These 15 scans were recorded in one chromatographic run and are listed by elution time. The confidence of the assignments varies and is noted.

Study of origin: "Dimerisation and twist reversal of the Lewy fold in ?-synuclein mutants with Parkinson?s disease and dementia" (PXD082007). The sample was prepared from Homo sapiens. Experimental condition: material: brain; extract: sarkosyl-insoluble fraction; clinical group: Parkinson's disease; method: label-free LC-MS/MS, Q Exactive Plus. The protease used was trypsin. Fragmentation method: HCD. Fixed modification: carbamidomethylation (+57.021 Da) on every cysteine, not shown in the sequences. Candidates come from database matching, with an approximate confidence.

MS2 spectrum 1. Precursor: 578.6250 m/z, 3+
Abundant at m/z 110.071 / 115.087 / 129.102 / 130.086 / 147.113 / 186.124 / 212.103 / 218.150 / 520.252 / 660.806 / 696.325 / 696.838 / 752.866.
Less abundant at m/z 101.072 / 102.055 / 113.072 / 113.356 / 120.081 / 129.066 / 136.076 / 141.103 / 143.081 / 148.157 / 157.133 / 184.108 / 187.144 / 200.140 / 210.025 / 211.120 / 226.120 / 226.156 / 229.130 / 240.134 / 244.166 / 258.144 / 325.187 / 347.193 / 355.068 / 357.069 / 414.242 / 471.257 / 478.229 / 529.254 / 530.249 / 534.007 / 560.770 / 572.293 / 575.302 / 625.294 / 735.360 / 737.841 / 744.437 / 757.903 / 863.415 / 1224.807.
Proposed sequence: ARLAAEEQQKEMEAK picked at isotope +2 (probable, 90%)
Peak annotations:
101.072  Q immonium
102.055  E immonium
129.102  y1-H2O+
130.086  y1-NH3+
147.113  y1+
200.140  y2-H2O+
211.120  b2-NH3+
218.150  y2+
347.193  y3+
478.229  y4+
560.770  y9++
572.293  p-NH3+++
625.294  y10++
660.806  y11++
696.325  y12++
735.360  y6+
752.866  y13++
863.415  y7+

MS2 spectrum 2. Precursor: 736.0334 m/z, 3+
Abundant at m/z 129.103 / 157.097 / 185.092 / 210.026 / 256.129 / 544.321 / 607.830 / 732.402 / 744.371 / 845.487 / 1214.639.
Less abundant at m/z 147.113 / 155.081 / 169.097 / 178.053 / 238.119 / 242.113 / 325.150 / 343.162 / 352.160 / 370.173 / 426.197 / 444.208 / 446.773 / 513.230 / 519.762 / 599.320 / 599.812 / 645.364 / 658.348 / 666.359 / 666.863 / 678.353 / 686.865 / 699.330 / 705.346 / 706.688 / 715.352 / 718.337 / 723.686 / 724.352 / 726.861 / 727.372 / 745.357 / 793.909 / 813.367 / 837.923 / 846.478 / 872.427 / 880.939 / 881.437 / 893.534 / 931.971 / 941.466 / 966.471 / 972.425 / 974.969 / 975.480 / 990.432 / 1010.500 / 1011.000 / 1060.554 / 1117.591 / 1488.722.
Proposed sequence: SPASTSSVN[Deamidated]GTPGSQLSTPRSGK picked at isotope +2 (probable, 90%)
Peak annotations:
129.103  y1-H2O+
147.113  y1+
155.081  internal-PG
157.097  a2+
169.097  internal-PA
185.092  b2+
238.119  b3-H2O+
242.113  internal-PGS
256.129  b3+
325.150  b4-H2O+
343.162  b4+
370.173  internal-PGSQ
426.197  b5-H2O+
444.208  b5+
513.230  b6-H2O+
544.321  y5+
599.320  y12-NH3++
607.830  y12++
645.364  y6+
658.348  y13++
678.353  y14-NH3++
686.865  y14++
699.330  b8-H2O+
732.402  y7+
744.371  y15++
793.909  y16++
845.487  y8+
872.427  y18-NH3++
880.939  y18++
881.437  y18++ M+1
966.471  y20-NH3++
972.425  b11-H2O+
974.969  y20++
990.432  b11+
1010.500  y21++
1011.000  y21++ M+1
1060.554  y10+
1117.591  y11+
1214.639  y12+

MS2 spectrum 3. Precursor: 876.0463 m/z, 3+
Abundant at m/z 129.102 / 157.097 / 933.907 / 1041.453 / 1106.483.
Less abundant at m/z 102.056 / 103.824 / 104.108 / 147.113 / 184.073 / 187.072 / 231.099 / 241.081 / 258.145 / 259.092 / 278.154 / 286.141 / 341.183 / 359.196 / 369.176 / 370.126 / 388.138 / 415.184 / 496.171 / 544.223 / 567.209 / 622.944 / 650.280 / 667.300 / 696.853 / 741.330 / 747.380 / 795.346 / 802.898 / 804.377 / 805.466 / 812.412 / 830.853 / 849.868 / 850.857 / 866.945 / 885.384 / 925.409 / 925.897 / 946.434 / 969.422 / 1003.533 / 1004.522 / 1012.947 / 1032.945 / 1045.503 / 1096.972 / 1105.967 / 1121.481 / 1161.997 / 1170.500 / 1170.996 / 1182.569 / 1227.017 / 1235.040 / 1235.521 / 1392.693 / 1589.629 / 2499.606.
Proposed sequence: GVEEEGSAPAGCGFRPASSENEEMK picked at isotope +1 (confident, 99%)
Peak annotations:
102.056  E immonium
129.102  a2+
147.113  y1+
157.097  b2+
187.072  internal-EG
231.099  internal-EE-CO
241.081  internal-EE-H2O
258.145  a3+
259.092  internal-EE
278.154  y2+
286.141  b3+
370.126  internal-EEE-H2O
388.138  internal-EEE
415.184  b4+
544.223  b5+
650.280  y5+
741.330  y13++
849.868  y15++
885.384  y16++
925.409  y17-NH3++
933.907  y17++
969.422  y18++
1012.947  y19++
1032.945  y20-NH3++
1041.453  y20++
1096.972  y21-H2O++
1105.967  y21++
1121.481  y10+
1161.997  y22-NH3++
1170.500  y22++
1170.996  y22++ M+1
1235.040  y23++

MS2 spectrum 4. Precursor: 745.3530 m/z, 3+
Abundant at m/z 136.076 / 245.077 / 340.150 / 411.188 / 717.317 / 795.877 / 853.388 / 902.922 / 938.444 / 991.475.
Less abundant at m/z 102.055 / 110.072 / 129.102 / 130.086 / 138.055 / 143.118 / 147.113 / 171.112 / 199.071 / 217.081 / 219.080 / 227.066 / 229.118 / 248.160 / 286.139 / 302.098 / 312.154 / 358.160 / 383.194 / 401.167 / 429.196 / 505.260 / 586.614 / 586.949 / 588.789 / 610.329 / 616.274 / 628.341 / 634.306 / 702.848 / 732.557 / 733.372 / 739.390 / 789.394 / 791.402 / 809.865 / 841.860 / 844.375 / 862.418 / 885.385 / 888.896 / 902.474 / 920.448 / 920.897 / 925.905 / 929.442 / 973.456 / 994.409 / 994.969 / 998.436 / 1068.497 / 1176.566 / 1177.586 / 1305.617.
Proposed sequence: EDIAVN[Deamidated]GEVEGKEEVEQETK picked at isotope +1 (probable, 90%)
Peak annotations:
102.055  a1+
129.102  y1-H2O+
130.086  y1-NH3+
143.118  internal-AV-CO
147.113  y1+
171.112  internal-AV
217.081  a2+
227.066  b2-H2O+
229.118  internal-DI
245.077  b2+
248.160  y2+
286.139  internal-AVN[Deamidated]
302.098  internal-N[Deamidated]GE
340.150  b3-H2O+
358.160  b3+
401.167  internal-VN[Deamidated]GE
411.188  b4-H2O+
429.196  b4+
505.260  y4+
588.789  y10++
634.306  y5+
702.848  y12++
733.372  y6+
795.877  y14++
844.375  y15-H2O++
853.388  y15++
862.418  y7+
902.922  y16++
929.442  y17-H2O++
938.444  y17++
973.456  y8-H2O+
1176.566  y10+
1305.617  y11+

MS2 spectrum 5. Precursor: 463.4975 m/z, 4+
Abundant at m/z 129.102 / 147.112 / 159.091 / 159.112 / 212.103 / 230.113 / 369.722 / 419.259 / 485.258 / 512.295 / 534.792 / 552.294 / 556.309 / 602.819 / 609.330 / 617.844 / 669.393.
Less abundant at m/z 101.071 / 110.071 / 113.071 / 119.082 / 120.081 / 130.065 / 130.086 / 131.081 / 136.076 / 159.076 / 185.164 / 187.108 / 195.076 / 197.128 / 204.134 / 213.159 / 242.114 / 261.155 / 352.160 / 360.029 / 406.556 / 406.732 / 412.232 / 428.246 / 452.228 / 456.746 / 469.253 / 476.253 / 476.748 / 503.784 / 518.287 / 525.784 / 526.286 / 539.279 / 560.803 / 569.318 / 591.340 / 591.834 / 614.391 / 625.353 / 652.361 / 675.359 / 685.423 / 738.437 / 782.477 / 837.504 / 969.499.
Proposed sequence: GTTQIDPNWVIRHQGK picked at isotope +1 (confident, 99%)
Peak annotations:
101.071  Q immonium
110.071  H immonium
129.102  y1-H2O+
130.086  y1-NH3+
131.081  a2+
147.112  y1+
159.076  b2+
159.091  W immonium
187.108  y2-NH3+
204.134  y2+
242.114  b3-H2O+
369.722  y6++
412.232  y10+++
419.259  y7++
452.228  y4-NH3+
469.253  y4+
503.784  y8-NH3++
512.295  y8++
560.803  y9-NH3++
569.318  y9++
609.330  y10-NH3++
617.844  y10++
625.353  y5+
675.359  y11++
738.437  y6+
837.504  y7+

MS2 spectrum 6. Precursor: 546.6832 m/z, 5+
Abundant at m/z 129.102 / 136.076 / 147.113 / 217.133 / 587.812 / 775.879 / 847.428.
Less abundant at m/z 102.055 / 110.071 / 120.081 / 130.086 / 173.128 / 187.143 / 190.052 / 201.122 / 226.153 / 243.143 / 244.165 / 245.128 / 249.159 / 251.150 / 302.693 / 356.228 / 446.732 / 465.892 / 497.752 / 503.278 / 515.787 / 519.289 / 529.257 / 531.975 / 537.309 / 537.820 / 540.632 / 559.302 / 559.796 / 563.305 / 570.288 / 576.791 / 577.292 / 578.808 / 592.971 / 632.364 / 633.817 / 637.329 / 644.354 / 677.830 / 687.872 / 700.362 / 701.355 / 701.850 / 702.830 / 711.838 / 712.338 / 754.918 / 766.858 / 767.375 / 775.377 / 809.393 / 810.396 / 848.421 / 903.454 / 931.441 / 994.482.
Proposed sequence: IHDLREQLM[Oxidation]NSSLGSGTASLRSNPK picked at isotope +2 (confident, 98%)
Peak annotations:
102.055  E immonium
110.071  H immonium
129.102  y1-H2O+
130.086  y1-NH3+
147.113  y1+
226.153  y2-H2O+
244.165  y2+
251.150  b2+
446.732  b7++
503.278  b8++
515.787  y10++
559.302  y11++
576.791  b9++
577.292  b9++ M+1
578.808  y12-H2O++
587.812  y12++
633.817  b10++
644.354  y13++
687.872  y14++
711.838  b12-H2O++
712.338  b12-NH3++

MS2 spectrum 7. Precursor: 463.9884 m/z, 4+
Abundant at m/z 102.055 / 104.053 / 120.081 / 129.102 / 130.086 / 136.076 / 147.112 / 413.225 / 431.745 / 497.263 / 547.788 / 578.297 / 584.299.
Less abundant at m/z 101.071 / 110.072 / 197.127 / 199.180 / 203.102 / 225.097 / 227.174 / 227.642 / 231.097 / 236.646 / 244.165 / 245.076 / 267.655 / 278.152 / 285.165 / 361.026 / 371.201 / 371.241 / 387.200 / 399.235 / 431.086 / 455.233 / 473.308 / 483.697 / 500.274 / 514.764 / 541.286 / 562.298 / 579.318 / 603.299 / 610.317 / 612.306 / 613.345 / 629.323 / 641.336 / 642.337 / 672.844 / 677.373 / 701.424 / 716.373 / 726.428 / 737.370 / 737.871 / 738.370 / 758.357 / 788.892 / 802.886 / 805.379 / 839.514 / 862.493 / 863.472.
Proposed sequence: TERIEETMSVRELMK picked at isotope +1 (confident, 99%)
Peak annotations:
102.055  E immonium
104.053  M immonium
129.102  y1-H2O+
130.086  y1-NH3+
147.112  y1+
203.102  a2+
231.097  b2+
278.152  y2+
387.200  b3+
399.235  internal-ERI
431.745  y7++
497.263  y8++
500.274  b4+
541.286  y13+++
547.788  y9++
584.299  y14+++
603.299  y10-H2O++
612.306  y10++
629.323  b5+
758.357  b6+
862.493  y7+

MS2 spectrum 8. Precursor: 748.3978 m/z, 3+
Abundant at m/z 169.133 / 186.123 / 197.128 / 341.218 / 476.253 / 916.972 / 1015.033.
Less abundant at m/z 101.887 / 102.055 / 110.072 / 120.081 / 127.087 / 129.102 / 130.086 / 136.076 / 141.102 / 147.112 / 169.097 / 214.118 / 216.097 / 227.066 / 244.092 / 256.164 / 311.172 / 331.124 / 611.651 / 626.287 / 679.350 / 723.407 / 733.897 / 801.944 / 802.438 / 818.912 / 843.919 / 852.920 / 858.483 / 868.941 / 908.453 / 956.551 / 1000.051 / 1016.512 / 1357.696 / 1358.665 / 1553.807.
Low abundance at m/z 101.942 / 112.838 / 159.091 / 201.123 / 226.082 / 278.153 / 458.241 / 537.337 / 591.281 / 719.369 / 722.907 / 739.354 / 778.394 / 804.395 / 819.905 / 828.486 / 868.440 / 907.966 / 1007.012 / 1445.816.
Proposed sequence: NVPVPVYCRPLVEKDPTMK picked at isotope +1 (confident, 99%)
Peak annotations:
102.055  E immonium
129.102  y1-H2O+
130.086  y1-NH3+
136.076  Y immonium
147.112  y1+
169.133  internal-VP-CO
186.123  a2+
197.128  internal-VP
214.118  b2+
278.153  y2+
311.172  b3+
458.241  y4-H2O+
476.253  y4+
591.281  y5+
719.369  y6+
818.912  y13++
868.440  y14++
868.941  y14++ M+1
907.966  y15-H2O++
908.453  y15-NH3++
916.972  y15++
1015.033  y17++

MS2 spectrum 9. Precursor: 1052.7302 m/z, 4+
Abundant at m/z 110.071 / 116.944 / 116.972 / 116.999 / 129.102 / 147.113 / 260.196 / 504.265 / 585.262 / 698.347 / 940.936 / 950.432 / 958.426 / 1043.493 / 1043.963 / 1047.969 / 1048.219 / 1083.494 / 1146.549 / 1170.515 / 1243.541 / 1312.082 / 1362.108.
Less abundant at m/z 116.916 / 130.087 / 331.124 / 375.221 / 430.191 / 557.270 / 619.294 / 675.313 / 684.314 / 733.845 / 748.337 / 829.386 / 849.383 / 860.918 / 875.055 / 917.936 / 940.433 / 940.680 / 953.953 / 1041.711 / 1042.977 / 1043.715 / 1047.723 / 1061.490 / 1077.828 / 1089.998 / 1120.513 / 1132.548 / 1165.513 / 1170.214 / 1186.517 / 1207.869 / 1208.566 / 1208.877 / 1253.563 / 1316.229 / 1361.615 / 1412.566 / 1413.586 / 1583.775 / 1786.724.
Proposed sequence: SSSSVHLMEPQTTVVHNATDGIKGSTESCNTTTEDEDLK picked at isotope +2 (confident, 98%)
Peak annotations:
110.071  H immonium
129.102  y1-H2O+
130.087  y1-NH3+
147.113  y1+
260.196  y2+
331.124  b4-H2O+
375.221  y3+
430.191  b5-H2O+
504.265  y4+
557.270  a6+
585.262  b6+
619.294  y5+
684.314  b13-H2O++
698.347  b7+
733.845  b14-H2O++
748.337  y6+
829.386  b8+
849.383  y7+
860.918  b16++
875.055  y24+++
917.936  b17++
940.433  b9-H2O+
950.432  y8+
958.426  b9+
1042.977  y19++
1047.723  p-H2O++++
1047.969  p-NH3++++
1048.219  p-NH3++++ M+1
1061.490  b20++
1083.494  y30+++
1089.998  b21++
1146.549  b22++
1165.513  y10+
1170.214  y32+++
1186.517  y22++
1207.869  y33+++
1243.541  y23++
1253.563  y34+++
1312.082  y24++
1316.229  b37+++
1361.615  y25++
1362.108  y25++ M+1
1412.566  y12+
1583.775  b15+
1786.724  y16+

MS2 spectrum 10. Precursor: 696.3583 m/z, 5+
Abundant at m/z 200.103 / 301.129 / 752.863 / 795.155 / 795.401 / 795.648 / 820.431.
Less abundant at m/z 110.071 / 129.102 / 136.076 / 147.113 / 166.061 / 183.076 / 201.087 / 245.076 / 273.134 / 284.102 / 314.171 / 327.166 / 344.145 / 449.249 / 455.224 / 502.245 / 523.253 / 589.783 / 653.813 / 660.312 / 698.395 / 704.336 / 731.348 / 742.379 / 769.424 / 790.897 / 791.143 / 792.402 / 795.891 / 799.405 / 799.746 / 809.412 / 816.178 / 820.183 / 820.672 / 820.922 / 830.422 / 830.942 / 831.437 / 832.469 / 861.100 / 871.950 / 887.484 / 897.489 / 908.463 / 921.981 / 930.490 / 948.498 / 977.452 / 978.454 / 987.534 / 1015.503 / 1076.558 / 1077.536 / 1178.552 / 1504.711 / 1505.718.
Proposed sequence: AQIVRSNQPSPAVHSSTVIPTGAYGQVAHSMASK picked at isotope +1 (probable, 90%)
Peak annotations:
110.071  H immonium
129.102  y1-H2O+
136.076  Y immonium
147.113  y1+
183.076  b2-NH3+
200.103  b2+
327.166  internal-PTGA
449.249  b8++
502.245  y15+++
523.253  y5+
589.783  y11++
653.813  y13++
660.312  y6+
704.336  y14++
731.348  y7+
752.863  y15++
769.424  b7+
799.405  y24+++
799.746  y24+++ M+1
809.412  y16++
830.422  y8+
871.950  b17-H2O++
897.489  b8+
921.981  b18-NH3++
930.490  b18++
1015.503  y10+
1178.552  y11+
1504.711  y15+
1505.718  y15+ M+1

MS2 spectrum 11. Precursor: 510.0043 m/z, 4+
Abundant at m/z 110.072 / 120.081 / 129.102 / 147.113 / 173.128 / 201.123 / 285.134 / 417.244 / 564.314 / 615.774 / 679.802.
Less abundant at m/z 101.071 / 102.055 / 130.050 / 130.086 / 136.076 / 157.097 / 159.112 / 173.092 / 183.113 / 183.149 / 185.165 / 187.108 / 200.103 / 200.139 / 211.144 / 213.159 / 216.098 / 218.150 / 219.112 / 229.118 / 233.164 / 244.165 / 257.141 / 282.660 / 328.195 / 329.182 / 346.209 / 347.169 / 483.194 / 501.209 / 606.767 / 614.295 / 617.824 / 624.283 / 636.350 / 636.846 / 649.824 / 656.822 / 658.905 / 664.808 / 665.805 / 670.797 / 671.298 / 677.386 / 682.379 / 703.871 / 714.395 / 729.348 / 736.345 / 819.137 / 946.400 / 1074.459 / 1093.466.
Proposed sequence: HFDTEETRVN[Deamidated]QLFAQAK picked at isotope +2 (probable, 90%)
Peak annotations:
101.071  Q immonium
102.055  E immonium
110.072  H immonium
120.081  F immonium
129.102  y1-H2O+
130.086  y1-NH3+
147.113  y1+
200.103  internal-AQ
200.139  y2-H2O+
201.123  y2-NH3+
218.150  y2+
219.112  internal-FA
257.141  a2+
282.660  y5++
285.134  b2+
328.195  y3-H2O+
329.182  y3-NH3+
346.209  y3+
347.169  internal-FAQ
417.244  y4+
483.194  b4-H2O+
501.209  b4+
564.314  y5+
606.767  b10-H2O++
615.774  b10++
670.797  b11-H2O++
671.298  b11-H2O++ M+1
679.802  b11++
736.345  b12++

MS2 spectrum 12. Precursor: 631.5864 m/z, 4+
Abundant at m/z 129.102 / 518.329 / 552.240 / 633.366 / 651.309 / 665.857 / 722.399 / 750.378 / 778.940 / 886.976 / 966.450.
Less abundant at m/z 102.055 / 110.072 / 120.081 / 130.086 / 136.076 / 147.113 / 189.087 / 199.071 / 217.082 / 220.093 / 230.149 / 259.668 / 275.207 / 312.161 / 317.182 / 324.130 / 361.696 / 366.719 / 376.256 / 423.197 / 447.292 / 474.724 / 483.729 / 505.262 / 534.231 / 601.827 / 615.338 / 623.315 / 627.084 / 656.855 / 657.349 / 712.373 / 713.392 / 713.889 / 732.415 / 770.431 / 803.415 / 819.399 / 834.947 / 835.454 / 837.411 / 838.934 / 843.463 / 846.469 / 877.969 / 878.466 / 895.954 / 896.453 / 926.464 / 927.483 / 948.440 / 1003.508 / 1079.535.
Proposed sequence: EGHVEVVSELLQREANVDAATKK picked at isotope +1 (confident, 99%)
Peak annotations:
102.055  a1+
110.072  H immonium
129.102  y1-H2O+
130.086  y1-NH3+
147.113  y1+
189.087  internal-SE-CO
199.071  internal-SE-H2O
217.082  internal-SE
230.149  internal-TK
259.668  y5++
275.207  y2+
317.182  y6++
324.130  b3+
366.719  y7++
376.256  y3+
423.197  b4+
447.292  y4+
474.724  b9-H2O++
483.729  b9++
518.329  y5+
534.231  b5-H2O+
552.240  b5+
601.827  y11++
623.315  a6+
627.084  p-NH3++++
651.309  b6+
656.855  y12-H2O++
657.349  y12-NH3++
665.857  y12++
713.392  y13-H2O++
713.889  y13-NH3++
722.399  y13++
750.378  b7+
770.431  y14-NH3++
778.940  y14++
803.415  b14++
819.399  b8-H2O+
834.947  y15-NH3++
835.454  y15-NH3++ M+1
837.411  b8+
838.934  b15++
843.463  y15++
846.469  y8+
877.969  y16-H2O++
878.466  y16-NH3++
886.976  y16++
895.954  b16++
896.453  b16++ M+1
948.440  b9-H2O+
966.450  b9+
1079.535  b10+

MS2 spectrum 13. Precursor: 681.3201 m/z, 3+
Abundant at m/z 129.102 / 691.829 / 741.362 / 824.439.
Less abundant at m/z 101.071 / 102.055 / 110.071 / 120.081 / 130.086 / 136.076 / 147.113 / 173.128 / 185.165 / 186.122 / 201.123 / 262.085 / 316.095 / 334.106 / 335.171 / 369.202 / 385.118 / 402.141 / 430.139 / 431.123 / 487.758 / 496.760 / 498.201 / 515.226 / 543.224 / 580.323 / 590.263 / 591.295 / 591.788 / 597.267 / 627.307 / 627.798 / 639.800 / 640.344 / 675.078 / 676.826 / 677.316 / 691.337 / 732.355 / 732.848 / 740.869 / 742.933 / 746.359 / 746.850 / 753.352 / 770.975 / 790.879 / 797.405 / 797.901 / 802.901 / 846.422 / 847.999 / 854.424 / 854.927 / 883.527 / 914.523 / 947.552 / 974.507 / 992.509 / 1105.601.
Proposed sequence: EGM[Oxidation]NIVEAMERFGSRN[Deamidated]GK (likely, 80%) or another sequence or form (unlikely, 20%)
Peak annotations:
102.055  a1+
120.081  F immonium
129.102  y1-H2O+
130.086  y1-NH3+
147.113  y1+
186.122  y2-H2O+
262.085  internal-M[Oxidation]N
316.095  b3-H2O+
334.106  b3+
430.139  b4-H2O+
431.123  b4-NH3+
543.224  b5-H2O+
591.788  y10++
627.307  y11++
691.829  y12++
732.355  y13-H2O++
732.848  y13-NH3++
741.362  y13++
797.901  y14++
854.927  y15++

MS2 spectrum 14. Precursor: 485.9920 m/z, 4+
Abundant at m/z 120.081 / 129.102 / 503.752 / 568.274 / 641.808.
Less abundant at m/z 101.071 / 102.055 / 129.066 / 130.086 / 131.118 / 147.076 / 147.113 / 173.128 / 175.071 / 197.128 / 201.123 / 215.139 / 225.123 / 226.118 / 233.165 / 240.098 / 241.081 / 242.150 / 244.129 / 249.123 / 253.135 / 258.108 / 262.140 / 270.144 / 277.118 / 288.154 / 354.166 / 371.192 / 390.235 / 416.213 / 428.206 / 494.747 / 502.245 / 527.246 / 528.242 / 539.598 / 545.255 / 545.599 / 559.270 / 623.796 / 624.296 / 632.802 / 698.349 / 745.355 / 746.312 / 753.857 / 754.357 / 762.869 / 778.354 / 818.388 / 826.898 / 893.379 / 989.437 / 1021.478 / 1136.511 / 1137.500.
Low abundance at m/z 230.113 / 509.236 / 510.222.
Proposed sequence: SSIQELFEMRVDDKDK picked at isotope +1 (confident, 99%)
Peak annotations:
101.071  Q immonium
102.055  E immonium
120.081  F immonium
129.102  y1-H2O+
130.086  y1-NH3+
147.076  a2+
147.113  y1+
173.128  internal-SI-CO
175.071  b2+
201.123  internal-SI
230.113  internal-QE-CO
240.098  internal-QE-H2O
242.150  internal-IQ
244.129  y2-H2O+
249.123  internal-FE-CO
253.135  y4++
258.108  internal-QE
262.140  y2+
270.144  b3-H2O+
277.118  internal-FE
288.154  b3+
371.192  internal-IQE
390.235  y3+
416.213  b4+
428.206  y10+++
494.747  y8-H2O++
502.245  internal-MRVD
503.752  y8++
527.246  b5-H2O+
545.255  b5+
559.270  y9-H2O++
568.274  y9++
632.802  y10-H2O++
641.808  y10++
698.349  y11++
754.357  y12-NH3++
762.869  y12++
818.388  y13-NH3++
826.898  y13++

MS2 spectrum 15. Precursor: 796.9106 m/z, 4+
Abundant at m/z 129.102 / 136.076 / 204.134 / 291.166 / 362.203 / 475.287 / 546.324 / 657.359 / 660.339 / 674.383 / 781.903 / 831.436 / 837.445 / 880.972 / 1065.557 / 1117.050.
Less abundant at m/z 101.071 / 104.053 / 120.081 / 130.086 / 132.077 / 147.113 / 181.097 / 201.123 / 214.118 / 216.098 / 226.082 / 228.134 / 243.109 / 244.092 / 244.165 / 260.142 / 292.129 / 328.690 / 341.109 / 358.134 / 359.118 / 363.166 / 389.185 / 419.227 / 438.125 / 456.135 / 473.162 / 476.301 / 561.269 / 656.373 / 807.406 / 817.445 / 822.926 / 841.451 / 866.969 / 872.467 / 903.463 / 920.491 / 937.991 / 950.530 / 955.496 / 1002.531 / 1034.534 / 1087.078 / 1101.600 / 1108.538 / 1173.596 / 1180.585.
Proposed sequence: MKETAVFINISRGDVVNQDDLYQALASGK picked at isotope +2 (confident, 99%)
Peak annotations:
101.071  Q immonium
104.053  M immonium
120.081  F immonium
129.102  y1-H2O+
130.086  y1-NH3+
136.076  Y immonium
147.113  y1+
201.123  internal-IS
204.134  y2+
214.118  internal-VN
216.098  internal-ASG
228.134  internal-IN
243.109  internal-NQ
244.092  internal-QD
260.142  b2+
291.166  y3+
292.129  internal-YQ
328.690  y7-H2O++
358.134  internal-NQD
359.118  internal-QDD
362.203  y4+
363.166  internal-YQA
389.185  b3+
419.227  y8++
473.162  internal-NQDD
475.287  y5+
546.324  y6+
561.269  b5+
656.373  y7-H2O+
657.359  y7-NH3+
660.339  b6+
674.383  y7+
781.903  b14++
807.406  b7+
822.926  b15-NH3++
831.436  b15++
837.445  y8+
880.972  b16++
920.491  b8+
937.991  b17++
950.530  y9+
1034.534  b9+
1065.557  y10+
1108.538  b20-NH3++
1117.050  b20++
1173.596  b21++
1180.585  y11+